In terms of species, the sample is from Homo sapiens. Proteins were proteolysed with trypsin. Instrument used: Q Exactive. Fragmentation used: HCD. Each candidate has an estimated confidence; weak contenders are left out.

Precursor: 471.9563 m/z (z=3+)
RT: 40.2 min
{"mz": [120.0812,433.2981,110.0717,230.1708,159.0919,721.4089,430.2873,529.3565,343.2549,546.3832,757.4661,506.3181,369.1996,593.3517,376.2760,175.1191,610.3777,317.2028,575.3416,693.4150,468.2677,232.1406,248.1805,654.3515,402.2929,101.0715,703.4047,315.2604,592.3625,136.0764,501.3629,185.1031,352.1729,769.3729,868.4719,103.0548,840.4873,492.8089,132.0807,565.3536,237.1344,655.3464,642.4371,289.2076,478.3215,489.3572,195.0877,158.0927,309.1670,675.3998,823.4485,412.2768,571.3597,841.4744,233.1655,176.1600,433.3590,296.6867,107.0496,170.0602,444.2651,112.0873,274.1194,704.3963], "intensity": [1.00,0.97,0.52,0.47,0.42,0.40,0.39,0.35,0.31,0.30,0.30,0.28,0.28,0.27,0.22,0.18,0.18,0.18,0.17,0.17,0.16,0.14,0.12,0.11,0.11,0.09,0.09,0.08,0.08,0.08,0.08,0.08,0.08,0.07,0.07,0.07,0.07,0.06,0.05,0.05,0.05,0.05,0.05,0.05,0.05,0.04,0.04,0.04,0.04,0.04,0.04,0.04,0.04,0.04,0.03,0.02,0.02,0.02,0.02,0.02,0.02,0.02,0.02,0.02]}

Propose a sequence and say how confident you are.
[TMT6plex]-LYSQFLGK[TMT6plex]
Match confidence: very high
Also possible: none

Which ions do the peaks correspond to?
101.0715 (imm. Q), 120.0812 (imm. F), 136.0764 (imm. Y), 230.1708 (intact tag), 315.2604 (a1), 343.2549 (b1), 376.2760 (y1), 433.2981 (y2), 478.3215 (a2), 506.3181 (b2), 529.3565 (y3-NH3), 546.3832 (y3), 565.3536 (a3), 575.3416 (b3-H2O), 593.3517 (b3), 693.4150 (a4), 703.4047 (b4-H2O), 721.4089 (b4), 840.4873 (a5), 868.4719 (b5)

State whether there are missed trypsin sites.
No, none.